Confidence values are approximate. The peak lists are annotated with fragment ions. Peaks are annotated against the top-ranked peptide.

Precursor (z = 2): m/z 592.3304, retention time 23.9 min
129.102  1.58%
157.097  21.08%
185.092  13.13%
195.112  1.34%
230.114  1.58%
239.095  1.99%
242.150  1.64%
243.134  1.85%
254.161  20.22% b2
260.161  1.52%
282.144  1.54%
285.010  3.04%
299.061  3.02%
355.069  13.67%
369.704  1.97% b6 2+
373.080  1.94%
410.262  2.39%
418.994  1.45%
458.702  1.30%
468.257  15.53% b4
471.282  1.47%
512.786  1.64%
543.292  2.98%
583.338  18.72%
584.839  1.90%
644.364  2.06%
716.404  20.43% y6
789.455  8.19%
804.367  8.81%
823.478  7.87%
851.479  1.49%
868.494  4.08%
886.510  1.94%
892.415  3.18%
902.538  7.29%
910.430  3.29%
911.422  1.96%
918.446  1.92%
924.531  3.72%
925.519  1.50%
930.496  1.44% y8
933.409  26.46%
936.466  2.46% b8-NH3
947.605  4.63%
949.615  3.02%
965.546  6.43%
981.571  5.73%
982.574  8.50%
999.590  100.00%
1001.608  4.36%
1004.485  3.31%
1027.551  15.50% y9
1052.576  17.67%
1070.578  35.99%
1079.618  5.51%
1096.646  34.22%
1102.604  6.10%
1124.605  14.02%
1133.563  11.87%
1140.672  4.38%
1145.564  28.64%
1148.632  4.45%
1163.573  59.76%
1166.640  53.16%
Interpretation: RPVDNRQSVL, probability 0.90
Modified residues: none; Precursor mass error: -0.6 ppm; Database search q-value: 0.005; Source protein: Exosome RNA helicase MTR4 (MTREX, P42285); Species: Homo sapiens

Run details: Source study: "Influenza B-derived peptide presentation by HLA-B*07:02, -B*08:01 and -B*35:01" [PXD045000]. The specimen is from Homo sapiens. Cryomilled cell lysis, HLA-I immunoaffinity purification with W6/32, acid elution, RP-HPLC fractionation pooled into 9 pools, iRT peptides spiked; DDA LC-MS/MS on Q Exactive Plus. Sample conditions: strain: C1R.B*07:02; material: B-lymphoblastoid cells; genotype: transfected with HLA-B*07:02; treatment: uninfected; extract: HLA class I peptides immunopurified with W6/32 antibody; fraction: pool 1. These are peptides measured without any protease digest.